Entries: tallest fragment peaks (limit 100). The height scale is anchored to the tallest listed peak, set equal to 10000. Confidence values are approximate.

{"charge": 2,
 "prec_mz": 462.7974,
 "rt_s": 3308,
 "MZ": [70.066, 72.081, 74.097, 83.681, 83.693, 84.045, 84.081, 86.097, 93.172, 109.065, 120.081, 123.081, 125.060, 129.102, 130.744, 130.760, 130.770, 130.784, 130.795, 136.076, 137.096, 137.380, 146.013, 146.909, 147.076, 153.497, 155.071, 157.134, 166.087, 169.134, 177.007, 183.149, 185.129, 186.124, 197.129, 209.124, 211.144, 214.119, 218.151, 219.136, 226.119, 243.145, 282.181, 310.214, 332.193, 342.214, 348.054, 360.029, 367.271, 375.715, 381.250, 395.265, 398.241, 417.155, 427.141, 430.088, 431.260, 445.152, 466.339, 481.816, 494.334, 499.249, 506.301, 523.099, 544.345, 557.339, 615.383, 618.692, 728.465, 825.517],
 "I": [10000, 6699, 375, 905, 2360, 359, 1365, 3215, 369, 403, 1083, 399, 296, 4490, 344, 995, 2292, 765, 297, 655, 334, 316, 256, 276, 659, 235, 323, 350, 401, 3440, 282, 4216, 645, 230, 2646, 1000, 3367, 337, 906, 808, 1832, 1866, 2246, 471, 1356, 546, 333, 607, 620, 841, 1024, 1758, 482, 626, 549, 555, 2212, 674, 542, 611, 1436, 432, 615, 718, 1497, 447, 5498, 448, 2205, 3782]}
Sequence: VPLAIVNKA (99%)
Modified residues: none | Molecular formula: C43H77N11O11 | Calculated mass: 923.5804 Da | Precursor error: -0.2 ppm | Backbone bonds with an ion: 7 of 8 | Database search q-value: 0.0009 | Species: Homo sapiens | Measured neutral mass: 923.580 Da
Matched peaks: y2 (218.151), y3 (332.193), y4 (431.260), y5 (544.345), y6 (615.383), y7 (728.465), y8 (825.517), b2 (197.129), b3 (310.214), b4 (381.250), b5 (494.334), a2 (169.134), a5 (466.339), internal LA-CO (157.134), internal PL-CO (183.149), internal LA (185.129), internal VN-CO (186.124), internal PL (211.144), internal VN (214.119), internal NK (243.145), internal PLA (282.181), internal VNK (342.214), internal PLAI (395.265), internal AIVN (398.241), imm P (70.066), imm V (72.081), imm K-NH3 (84.081), imm L/I (86.097)

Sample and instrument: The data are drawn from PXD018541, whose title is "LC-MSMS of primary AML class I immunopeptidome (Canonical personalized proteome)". The sample comes from Homo sapiens. Recorded for this sample: material: leukemic blasts; clinical group: acute myeloid leukemia; extract: MHC class I peptides. Was there a digestion step? No, the peptides were measured without protease treatment. Spectra from Q Exactive HF.